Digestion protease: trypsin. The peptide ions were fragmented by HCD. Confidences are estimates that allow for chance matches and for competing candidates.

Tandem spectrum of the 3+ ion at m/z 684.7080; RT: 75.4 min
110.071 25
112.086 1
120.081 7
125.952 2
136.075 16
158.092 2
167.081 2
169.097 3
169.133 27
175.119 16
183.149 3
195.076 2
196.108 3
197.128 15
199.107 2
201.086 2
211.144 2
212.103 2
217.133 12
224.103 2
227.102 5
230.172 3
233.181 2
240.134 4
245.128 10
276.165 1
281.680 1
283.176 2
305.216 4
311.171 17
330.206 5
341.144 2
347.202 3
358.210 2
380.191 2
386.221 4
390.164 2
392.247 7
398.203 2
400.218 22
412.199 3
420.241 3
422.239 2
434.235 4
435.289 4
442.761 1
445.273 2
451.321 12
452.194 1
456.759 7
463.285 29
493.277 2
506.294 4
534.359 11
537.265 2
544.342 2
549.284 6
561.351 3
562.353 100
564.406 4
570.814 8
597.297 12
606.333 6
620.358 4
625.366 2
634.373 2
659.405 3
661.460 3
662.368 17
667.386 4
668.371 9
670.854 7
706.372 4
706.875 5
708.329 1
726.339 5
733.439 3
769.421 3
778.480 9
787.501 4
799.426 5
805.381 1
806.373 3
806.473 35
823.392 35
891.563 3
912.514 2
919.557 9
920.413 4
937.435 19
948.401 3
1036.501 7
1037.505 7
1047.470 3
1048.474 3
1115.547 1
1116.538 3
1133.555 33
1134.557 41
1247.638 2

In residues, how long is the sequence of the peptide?
Length: 16 residues.

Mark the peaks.
112.086 (imm. R-NH3), 120.081 (imm. F), 136.075 (imm. Y), 158.092 (y(1)-NH3), 169.133 (internal VP-CO), 175.119 (y(1)), 183.149 (internal LP-CO), 197.128 (internal VP), 199.107 (internal PE-CO), 211.144 (internal LP), 212.103 (internal NP), 217.133 (internal PF-CO), 227.102 (internal PE), 245.128 (internal PF), 276.165 (y(2)), 305.216 (cleaved tag), 311.171 (internal PVN), 341.144 (internal NPE), 347.202 (y(3)), 358.210 (internal PFL), 390.164 (internal PEY), 392.247 (b(1)), 412.199 (y(7) 2+), 434.235 (y(4)), 435.289 (a(2)), 445.273 (b(2)-H2O), 463.285 (b(2)), 534.359 (a(3)), 537.265 (internal PVNPE), 544.342 (b(3)-H2O), 562.353 (b(3)), 597.297 (y(5)), 659.405 (b(4)), 668.371 (internal PFLPVN), 708.329 (y(6)-H2O), 726.339 (y(6)), 778.480 (a(5)), 805.381 (y(7)-H2O), 806.373 (y(7)-NH3), 806.473 (b(5)), 823.392 (y(7)), 891.563 (a(6)), 919.557 (b(6)), 920.413 (y(8)-NH3), 937.435 (y(8)), 1036.501 (y(9)), 1037.505 (y(9) iso1), 1115.547 (y(10)-H2O), 1116.538 (y(10)-NH3), 1133.555 (y(10)), 1134.557 (y(10) iso1)

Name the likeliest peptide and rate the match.
1. (tmtpro)-SAVPFLPVNPEYSATR, 0.99

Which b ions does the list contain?
b1, b2, b3, b4, b5 and b6.

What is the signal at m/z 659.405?
m/z 659.405 is labelled b(4), which refers to the first 4 residues (SAVP), charge 1+.